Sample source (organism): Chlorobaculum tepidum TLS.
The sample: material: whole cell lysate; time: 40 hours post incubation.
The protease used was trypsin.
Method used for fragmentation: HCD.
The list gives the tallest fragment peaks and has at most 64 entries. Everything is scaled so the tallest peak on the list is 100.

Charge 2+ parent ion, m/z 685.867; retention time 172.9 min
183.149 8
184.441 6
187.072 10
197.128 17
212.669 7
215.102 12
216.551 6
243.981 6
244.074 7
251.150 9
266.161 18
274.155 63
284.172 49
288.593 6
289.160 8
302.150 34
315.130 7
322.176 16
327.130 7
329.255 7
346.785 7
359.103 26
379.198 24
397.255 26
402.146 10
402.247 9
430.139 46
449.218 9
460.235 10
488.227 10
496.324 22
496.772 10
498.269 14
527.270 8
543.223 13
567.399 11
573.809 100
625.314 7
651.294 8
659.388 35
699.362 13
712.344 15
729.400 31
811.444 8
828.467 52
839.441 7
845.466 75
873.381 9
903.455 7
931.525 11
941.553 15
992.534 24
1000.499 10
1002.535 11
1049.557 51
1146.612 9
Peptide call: [-17.0265]-QLPGFWYVLHK
Match confidence: 99%
Theoretical neutral mass: 1369.7183 Da
Matched intensity: 53%
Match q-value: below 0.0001
Protein's organism: Chlorobaculum tepidum
Measured neutral mass: 1369.719 Da
Explained peaks:
197.128  a2
251.150  internal LH
266.161  y2-H2O
284.172  y2
302.150  internal PGF
322.176  b3
379.198  b4
397.255  y3
449.218  internal WYV
488.227  internal PGFW
496.324  y4
496.772  y7^2
573.809  y9^2
651.294  internal PGFWY
659.388  y5
712.344  b6
845.466  y6
992.534  y7
1049.557  y8
1146.612  y9